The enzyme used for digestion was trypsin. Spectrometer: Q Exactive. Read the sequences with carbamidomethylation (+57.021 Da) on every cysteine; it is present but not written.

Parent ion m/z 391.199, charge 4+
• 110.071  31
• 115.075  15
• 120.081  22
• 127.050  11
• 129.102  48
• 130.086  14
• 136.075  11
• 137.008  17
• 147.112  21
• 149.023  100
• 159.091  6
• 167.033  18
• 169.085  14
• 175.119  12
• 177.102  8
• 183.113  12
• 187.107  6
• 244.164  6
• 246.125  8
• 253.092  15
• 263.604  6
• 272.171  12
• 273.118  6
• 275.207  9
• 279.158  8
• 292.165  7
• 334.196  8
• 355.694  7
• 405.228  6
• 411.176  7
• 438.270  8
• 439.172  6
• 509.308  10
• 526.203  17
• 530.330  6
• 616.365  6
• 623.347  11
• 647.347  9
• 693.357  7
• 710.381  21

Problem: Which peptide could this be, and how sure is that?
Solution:
#1 SWHDVQVSNAYKK [0.99]

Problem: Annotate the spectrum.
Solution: 110.071 H immonium, 129.102 y1-18, 130.086 y1-17, 136.075 Y immonium, 147.112 y1, 159.091 W immonium, 246.125 a2, 263.604 b4^2, 273.118 internal-SNA, 275.207 y2, 355.694 y6^2, 405.228 y7^2, 411.176 b3, 438.270 y3, 439.172 internal-WHD, 509.308 y4, 526.203 b4, 623.347 y5, 693.357 y6-17, 710.381 y6

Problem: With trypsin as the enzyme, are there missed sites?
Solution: Yes, 1; the enzyme did not cut after K12.

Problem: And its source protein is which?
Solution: TPD52 like 2 (TPD52L2, A0A1D5QXB8, Macaca mulatta), residues 242 to 254.